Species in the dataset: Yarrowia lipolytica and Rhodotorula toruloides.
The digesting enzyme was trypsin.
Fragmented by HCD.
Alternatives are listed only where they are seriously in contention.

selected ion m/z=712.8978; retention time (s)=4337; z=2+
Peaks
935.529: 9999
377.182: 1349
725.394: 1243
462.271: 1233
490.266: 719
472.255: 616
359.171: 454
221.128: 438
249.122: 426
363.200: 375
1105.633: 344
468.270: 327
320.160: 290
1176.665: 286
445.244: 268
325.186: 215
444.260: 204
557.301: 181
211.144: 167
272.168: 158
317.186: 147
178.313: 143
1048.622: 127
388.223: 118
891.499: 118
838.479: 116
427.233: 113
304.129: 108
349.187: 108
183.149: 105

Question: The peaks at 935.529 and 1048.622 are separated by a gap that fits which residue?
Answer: Gap 113.093: leucine or isoleucine (L/I), residue mass 113.084.

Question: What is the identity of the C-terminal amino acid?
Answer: The residue is arginine (R).

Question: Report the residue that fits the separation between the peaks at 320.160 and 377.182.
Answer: Here the gap is 57.022, a match for glycine (G) with its residue mass of 57.021.

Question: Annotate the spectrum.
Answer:
272.168 y2
557.301 y5
725.394 y7
363.200 y7(2+)
838.479 y8
935.529 y9
468.270 y9(2+)
1048.622 y10
1105.633 y11
1176.665 y12
249.122 b2
320.160 b3
377.182 b4
490.266 b5
359.171 b4-H2O
472.255 b5-H2O
221.128 a2
349.187 a4
462.271 a5
183.149 internal IP-CO
211.144 internal IP

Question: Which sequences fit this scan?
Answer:
  TFAGIPLPAPSTPR | firm

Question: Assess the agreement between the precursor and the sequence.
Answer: Using the theoretical m/z of 712.8985, one obtains an error of -0.9 ppm.

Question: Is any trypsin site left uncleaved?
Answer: None present.